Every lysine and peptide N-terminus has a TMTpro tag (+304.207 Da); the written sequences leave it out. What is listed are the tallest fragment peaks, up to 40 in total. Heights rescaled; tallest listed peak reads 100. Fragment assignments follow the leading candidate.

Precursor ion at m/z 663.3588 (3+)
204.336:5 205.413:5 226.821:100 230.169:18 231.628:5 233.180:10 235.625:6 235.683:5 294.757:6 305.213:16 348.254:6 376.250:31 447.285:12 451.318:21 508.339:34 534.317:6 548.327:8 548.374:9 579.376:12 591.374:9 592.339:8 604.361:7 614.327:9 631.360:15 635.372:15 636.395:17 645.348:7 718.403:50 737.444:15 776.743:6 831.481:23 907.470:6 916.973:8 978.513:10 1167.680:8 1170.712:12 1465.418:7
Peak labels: 451.318 -> y1, 508.339 -> y2, 579.376 -> y3, 636.395 -> y4, 737.444 -> y5, 604.361 -> b3, 718.403 -> b4, 831.481 -> b5, 978.513 -> b6, 305.213 -> cleaved tag
Top hit: EGLNIM[+15.9949]SGETGAGK
Certainty: almost certain, 99%
Modifications: oxidation on M6
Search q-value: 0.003
Stretches of unproven order: E1-L3, S7-E9

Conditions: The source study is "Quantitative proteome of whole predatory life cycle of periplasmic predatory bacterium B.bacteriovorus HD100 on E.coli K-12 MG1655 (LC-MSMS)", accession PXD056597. Source species: Bdellovibrio bacteriovorus HD100. Experimental condition: strain: HD100 and K-12 MG1655; material: cell pellet; genotype: wild type; medium: Ca/HEPES buffer. Proteins were digested with trypsin. Instrument used: Orbitrap Fusion Lumos.